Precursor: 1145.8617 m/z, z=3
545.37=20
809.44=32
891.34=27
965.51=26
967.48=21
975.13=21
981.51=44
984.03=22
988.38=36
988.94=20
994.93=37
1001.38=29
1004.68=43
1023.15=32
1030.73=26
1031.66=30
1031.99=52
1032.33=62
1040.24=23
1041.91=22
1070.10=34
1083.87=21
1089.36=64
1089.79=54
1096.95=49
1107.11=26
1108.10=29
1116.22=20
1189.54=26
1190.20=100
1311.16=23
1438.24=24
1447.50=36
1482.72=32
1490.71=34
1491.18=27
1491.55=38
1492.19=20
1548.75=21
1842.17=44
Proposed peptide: EVNISGSQNEGEDDSKETNDVVAQKEVENGSK - highly likely, 90%
Calculated monoisotopic mass: 3434.5557 Da; Error: +2.2 ppm; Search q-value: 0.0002; Measured neutral mass: 3434.563 Da
Fragment assignments:
m/z 1089.36: y10
m/z 1031.99: y29+++
m/z 1096.95: y20++
m/z 981.51: y18++
m/z 1447.50: y27++
m/z 1070.10: y30+++
m/z 1490.71: y28++
m/z 809.44: y15++
m/z 1001.38: y9-NH3
m/z 965.51: y27+++
m/z 1189.54: y22++
m/z 1438.24: y27-H2O++
m/z 1311.16: y24++
m/z 545.37: y10++

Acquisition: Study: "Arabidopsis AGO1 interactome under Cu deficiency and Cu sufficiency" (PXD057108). The biological source of the sample is Arabidopsis thaliana. Seedlings grown 12 days on Cu-sufficient or Cu-deficient plates; TST-AGO1 complexes purified on Strep-Tactin XT; short SDS-PAGE, in-gel trypsin digestion, C18 desalting; nanoLC C18 60 min gradient, Orbitrap Fusion positive DDA Top50 with CID ion-trap MS/MS. Experimental condition: strain: Col-0; material: seedlings; time: 12 days growth; extract: Strep-Tactin affinity purification of TST-AGO1 complexes. Enzyme used for proteolysis: trypsin. Acquisition details: instrument Orbitrap Fusion, fragmentation CID. Fragment masses are of low resolution, good to about 0.5 m/z.